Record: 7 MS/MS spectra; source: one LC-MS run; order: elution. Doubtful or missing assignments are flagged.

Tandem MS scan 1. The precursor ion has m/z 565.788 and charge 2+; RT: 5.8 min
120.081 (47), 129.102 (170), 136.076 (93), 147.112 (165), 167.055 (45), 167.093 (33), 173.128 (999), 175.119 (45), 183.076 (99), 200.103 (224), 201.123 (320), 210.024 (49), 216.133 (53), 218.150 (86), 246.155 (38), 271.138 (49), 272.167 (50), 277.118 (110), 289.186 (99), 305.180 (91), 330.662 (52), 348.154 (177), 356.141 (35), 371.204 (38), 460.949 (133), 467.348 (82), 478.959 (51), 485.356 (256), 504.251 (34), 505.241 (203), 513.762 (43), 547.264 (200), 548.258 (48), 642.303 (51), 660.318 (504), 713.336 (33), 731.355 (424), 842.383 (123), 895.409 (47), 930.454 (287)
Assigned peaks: y1 +K at 147.112 | y5 at 660.318 | y5++ at 330.662 | y6 +A at 731.355 | y8 +AQ at 930.454 | b2 +SI at 201.123 | y1-H2O at 129.102 | y5-H2O at 642.303 | y7-NH3 at 842.383 | y9-NH3++ at 513.762 | a2 at 173.128 | internal AQ at 200.103 | internal AQA at 271.138
Proposed peptide: SIAQAPEE(+57.02)TK
Reliability: 15%
Alternative assignments: SIAQAPE(+57.02)ETK (confidence 15%); something unlisted (confidence 70%)
The peaks do not settle the modification site.
Precursor neutral mass: 1129.561 Da

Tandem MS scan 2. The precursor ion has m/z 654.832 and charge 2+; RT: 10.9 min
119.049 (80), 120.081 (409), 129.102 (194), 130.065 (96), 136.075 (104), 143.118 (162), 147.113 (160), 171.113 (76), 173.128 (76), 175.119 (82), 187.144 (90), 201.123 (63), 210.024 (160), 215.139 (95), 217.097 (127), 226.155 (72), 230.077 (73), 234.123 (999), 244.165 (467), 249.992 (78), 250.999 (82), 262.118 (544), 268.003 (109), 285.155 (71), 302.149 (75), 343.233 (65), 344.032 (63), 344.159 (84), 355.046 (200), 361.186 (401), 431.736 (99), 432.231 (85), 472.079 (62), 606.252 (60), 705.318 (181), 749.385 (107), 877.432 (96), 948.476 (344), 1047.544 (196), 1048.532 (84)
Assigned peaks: y1 +K at 147.113 | y2 +P at 244.165 | y3 +V at 343.233 | y6 +Q(+0.98)YN at 749.385 | y7 +Q at 877.432 | y8 +A at 948.476 | y9 +V at 1047.544 | b2 +NF at 262.118 | b3 +V at 361.186 | y1-H2O at 129.102 | y2-H2O at 226.155 | b3-NH3 at 344.159 | a2 at 234.123 | internal VA-CO at 143.118 | internal VA at 171.113 | imm(F) at 120.081 | imm(Y) at 136.075
Proposed peptide: NFVAQQ(+0.98)YNVPK
Reliability: 60%
Alternative assignments: NFVAQQYN(+0.98)VPK (confidence 35%)
The peaks do not settle the modification site.
From protein: Serine protease K12H4.7 (DDB_G0293014, Q54CF7); Residues: 156-166; Species: Dictyostelium discoideum; Precursor neutral mass: 1307.649 Da

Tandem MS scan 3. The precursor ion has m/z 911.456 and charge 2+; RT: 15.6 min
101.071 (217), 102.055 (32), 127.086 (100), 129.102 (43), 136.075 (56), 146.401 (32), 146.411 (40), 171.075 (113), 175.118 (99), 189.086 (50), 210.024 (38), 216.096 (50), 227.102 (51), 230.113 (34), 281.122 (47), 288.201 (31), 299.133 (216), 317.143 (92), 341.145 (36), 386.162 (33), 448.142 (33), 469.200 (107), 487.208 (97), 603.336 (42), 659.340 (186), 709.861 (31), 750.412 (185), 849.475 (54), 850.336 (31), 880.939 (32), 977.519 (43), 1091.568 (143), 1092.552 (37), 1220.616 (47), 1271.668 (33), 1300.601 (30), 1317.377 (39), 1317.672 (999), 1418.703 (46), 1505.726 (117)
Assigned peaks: y1 +R at 175.118 | y2 +L at 288.201 | y5 +TS(+27.99)V at 603.336 | y6 +F at 750.412 | y7 +V at 849.475 | y9 +NQ at 1091.568 | y10 +E at 1220.616 | y11 +P at 1317.672 | y11++ at 659.340 | y12 +T at 1418.703 | y12++ at 709.861 | b2 +ST at 189.086 | b3 +Q at 317.143 | b2-H2O at 171.075 | b3-H2O at 299.133 | b4-H2O at 386.162 | b5-H2O at 487.208 | internal QS at 216.096 | internal PE at 227.102 | internal TQ at 230.113 | internal PEN at 341.145 | internal PENQ at 469.200 | imm(Q) at 101.071 | imm(E) at 102.055
Proposed peptide: STQSTPENQVFTS(+27.99)VLR
Reliability: 60%
Alternative assignments: STQSTPENQVFT(+27.99)SVLR (confidence 25%)
The peaks do not settle the modification site.
From protein: Lysosomal alpha-mannosidase (manA, P34098); Residues: 218-233; Species: Dictyostelium discoideum; Precursor neutral mass: 1820.897 Da

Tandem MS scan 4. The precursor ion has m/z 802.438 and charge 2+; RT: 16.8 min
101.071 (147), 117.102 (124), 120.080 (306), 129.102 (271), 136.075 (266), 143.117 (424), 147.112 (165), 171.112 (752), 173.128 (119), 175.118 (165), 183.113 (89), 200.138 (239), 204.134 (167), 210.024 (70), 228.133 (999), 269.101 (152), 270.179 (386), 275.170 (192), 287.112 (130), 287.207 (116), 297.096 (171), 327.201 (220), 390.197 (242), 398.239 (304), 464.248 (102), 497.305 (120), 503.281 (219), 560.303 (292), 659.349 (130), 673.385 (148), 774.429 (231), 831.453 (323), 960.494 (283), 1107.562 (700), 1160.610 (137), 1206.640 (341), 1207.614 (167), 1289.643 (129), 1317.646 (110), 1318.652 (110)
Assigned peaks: y1 +K at 147.112 | y3 +D(+57.02)A at 390.197 | y4 +I at 503.281 | y5 +G at 560.303 | y6 +I at 673.385 | y7 +T at 774.429 | y8 +G at 831.453 | y9 +E at 960.494 | y10 +F at 1107.562 | y11 +V at 1206.640 | b2 +AV at 171.112 | b3 +V at 270.179 | b4 +Q at 398.239 | b5 +V at 497.305 | y1-H2O at 129.102 | y2-H2O at 200.138 | a2 at 143.117 | internal VQ at 228.133 | internal VVQ at 327.201 | imm(Q) at 101.071 | imm(F) at 120.080
Proposed peptide: AVVQVFEGTIGID(+57.02)AK
Reliability: 45%
Alternative assignments: AVVQVFEGTIGIDAK(+57.02) (confidence 5%); something unlisted (confidence 50%)
The peaks do not settle the modification site.
Precursor neutral mass: 1602.861 Da

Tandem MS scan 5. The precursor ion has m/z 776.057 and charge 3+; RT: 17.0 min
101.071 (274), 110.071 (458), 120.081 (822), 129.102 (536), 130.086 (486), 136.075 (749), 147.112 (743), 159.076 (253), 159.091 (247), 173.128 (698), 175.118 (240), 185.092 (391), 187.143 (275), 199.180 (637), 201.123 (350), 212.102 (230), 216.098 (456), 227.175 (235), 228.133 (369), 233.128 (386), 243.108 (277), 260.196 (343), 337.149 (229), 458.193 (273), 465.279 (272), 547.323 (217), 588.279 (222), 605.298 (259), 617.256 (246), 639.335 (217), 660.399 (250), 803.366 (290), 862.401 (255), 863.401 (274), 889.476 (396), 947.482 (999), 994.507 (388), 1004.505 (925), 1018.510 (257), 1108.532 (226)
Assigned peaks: y1 +K at 147.112 | y8 at 947.482 | y9 +A at 1018.510 | b2 +SQ at 216.098 | b4 +NQ at 458.193 | y1-H2O at 129.102 | y1-NH3 at 130.086 | y2-NH3 at 201.123 | b7-H2O at 803.366 | internal PNFEE at 617.256 | imm(Q) at 101.071 | imm(F) at 120.081 | imm(Y) at 136.075
Proposed peptide: SQNQISYIPSSTAPNFEEIAK selected as M+2
Reliability: 90%
Monoisotopic mass: 2323.1332 Da; Bond coverage: 5 of 20; From protein: Malate synthase (masA, Q8T2K9); Residues: 382-402; Species: Dictyostelium discoideum; Precursor neutral mass: 2325.149 Da (M+2 peak)

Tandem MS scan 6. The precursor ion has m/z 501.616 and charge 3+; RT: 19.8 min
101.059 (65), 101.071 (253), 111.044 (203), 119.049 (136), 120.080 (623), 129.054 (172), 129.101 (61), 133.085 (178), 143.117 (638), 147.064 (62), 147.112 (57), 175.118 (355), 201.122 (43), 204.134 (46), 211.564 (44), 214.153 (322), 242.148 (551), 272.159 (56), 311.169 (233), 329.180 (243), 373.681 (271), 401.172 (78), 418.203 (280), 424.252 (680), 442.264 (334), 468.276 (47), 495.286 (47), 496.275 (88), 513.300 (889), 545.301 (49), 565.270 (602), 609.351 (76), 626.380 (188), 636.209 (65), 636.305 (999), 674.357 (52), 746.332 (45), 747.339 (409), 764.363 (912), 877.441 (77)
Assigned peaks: y1 +R at 175.118 | y3 +NE at 418.203 | y4 +F at 565.270 | y5 +A at 636.305 | y6 +Q at 764.363 | y7 +I at 877.441 | b2 +(+57.02)-LA at 242.148 | b3 +S at 329.180 | b4 +L at 442.264 | b5 +A at 513.300 | b6 +L at 626.380 | y3-NH3 at 401.172 | y6-NH3 at 747.339 | y6-H2O++ at 373.681 | b3-H2O at 311.169 | b4-H2O at 424.252 | b5-H2O at 495.286 | a1 at 143.117 | a2 at 214.153 | internal SL at 201.122 | internal ASL at 272.159 | imm(Q) at 101.071 | imm(F) at 120.080
Proposed peptide: (+57.02)-LASLALIQAFNER
Reliability: 70%
Alternative assignments: something unlisted (confidence 30%)
Precursor neutral mass: 1501.826 Da

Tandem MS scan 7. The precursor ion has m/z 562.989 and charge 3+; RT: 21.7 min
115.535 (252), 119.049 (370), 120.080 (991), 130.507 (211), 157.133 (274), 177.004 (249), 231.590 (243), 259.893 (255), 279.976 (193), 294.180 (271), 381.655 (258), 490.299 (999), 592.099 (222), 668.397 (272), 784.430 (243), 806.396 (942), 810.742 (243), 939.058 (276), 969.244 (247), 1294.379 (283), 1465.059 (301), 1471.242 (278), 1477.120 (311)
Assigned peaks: y2 +FK at 294.180 | y4 +PV at 490.299 | y7 +SND at 806.396 | b6 at 668.397 | a2 at 157.133 | imm(F) at 120.080
Proposed peptide: LAQLLEVISNDPVFK selected as M+1
Reliability: 90%
Monoisotopic mass: 1684.9400 Da; Bond coverage: 4 of 14; From protein: Alpha-actinin A (abpA, P05095); Residues: 56-70; Species: Dictyostelium discoideum; Precursor neutral mass: 1685.945 Da (M+1 peak)

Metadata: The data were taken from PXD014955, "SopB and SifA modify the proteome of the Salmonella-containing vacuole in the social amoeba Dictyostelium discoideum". Species in the dataset: Dictyostelium discoideum and Salmonella enterica subsp. enterica serovar Typhimurium str. 14028S. Sample conditions: fraction: gel slice 5. Proteins were digested with trypsin. The mass spectrometer used was Q Exactive, with HCD as the fragmentation method.